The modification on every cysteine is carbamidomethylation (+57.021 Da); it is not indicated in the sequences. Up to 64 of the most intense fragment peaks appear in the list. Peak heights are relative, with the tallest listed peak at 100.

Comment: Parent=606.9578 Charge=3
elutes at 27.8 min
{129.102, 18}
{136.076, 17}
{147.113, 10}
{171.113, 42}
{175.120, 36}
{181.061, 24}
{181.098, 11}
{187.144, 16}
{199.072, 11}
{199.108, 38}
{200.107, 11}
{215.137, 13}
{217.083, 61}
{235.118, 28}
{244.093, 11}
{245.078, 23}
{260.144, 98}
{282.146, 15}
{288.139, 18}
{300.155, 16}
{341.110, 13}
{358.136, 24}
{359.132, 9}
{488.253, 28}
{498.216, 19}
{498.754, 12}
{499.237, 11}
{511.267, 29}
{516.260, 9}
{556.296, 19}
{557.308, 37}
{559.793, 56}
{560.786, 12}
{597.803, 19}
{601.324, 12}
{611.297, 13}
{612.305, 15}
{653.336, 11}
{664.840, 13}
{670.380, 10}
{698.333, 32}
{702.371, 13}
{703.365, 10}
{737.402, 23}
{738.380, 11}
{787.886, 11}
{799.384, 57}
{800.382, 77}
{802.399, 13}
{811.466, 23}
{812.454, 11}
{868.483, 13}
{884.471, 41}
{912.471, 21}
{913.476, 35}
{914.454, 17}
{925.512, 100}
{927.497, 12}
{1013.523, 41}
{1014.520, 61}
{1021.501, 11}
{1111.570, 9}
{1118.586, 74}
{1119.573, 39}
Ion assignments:
| m/z | ion |
|---|---|
| 175.12 | y(1) +R |
| 737.40 | y(6) |
| 884.47 | y(7) +F |
| 511.27 | y(8)²⁺ +H |
| 1118.59 | y(9) +P |
| 559.79 | y(9)²⁺ |
| 787.89 | y(13)²⁺ |
| 245.08 | b(2) +DE |
| 664.84 | y(11)-NH3²⁺ |
| 341.11 | b(3)-H2O |
| 217.08 | a(2) |
| 358.14 | internal NDQ |
| 136.08 | immonium Y |
Peptide: DENDQVPHFSQAIYR
Probability: 90%
Could also be: none
Mods: none; Precursor mass error: +10.0 ppm; Share of listed intensity explained: 26%; Backbone bonds with an ion: 6 of 14; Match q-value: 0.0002; Order not fixed by the main ion series: D1-E2, N3-V6, S10-Y14

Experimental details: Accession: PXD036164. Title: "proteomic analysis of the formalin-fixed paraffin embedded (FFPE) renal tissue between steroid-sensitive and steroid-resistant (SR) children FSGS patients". The biological material was derived from Homo sapiens. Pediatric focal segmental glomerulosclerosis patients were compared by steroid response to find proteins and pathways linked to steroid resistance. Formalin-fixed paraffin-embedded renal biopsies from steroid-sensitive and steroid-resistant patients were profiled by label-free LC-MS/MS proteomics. For digestion, trypsin was used. Spectra were recorded on Q Exactive HF using HCD fragmentation.